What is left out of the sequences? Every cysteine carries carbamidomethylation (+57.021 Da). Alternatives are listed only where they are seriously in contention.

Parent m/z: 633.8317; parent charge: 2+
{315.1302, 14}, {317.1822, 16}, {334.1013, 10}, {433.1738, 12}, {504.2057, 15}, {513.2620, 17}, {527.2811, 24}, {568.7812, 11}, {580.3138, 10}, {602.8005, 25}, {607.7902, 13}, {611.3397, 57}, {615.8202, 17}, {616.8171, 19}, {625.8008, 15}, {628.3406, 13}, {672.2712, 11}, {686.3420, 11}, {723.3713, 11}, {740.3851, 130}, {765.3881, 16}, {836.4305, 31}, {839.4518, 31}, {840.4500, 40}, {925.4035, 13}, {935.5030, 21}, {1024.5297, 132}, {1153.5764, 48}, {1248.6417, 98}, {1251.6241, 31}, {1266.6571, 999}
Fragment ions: 611.3397 = y4, 740.3851 = y5 +E, 839.4518 = y6 +V, 1024.5297 = y8 +GQ, 1153.5764 = y9 +E, 527.2811 = b5, 568.7812 = y9-NH3++, 1266.6571 = precursor, 315.1302 = internal-EGQ
Top hit: LEGQVESYK(hib)K
ID confidence: 0.70
Next best: LEGQVESYKK(hib) 0.20
The doubt is over which residue is modified.
Protein match: Protein Hook homolog 3 (Hook3, Q8BUK6)

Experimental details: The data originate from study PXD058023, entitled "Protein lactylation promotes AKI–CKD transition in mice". Sample source (organism): Mus musculus. Sample details: material: kidney. The protease here was trypsin. What were the spectra measured on? timsTOF Pro. The software merged each recognised isotope cluster into one peak at charge 1.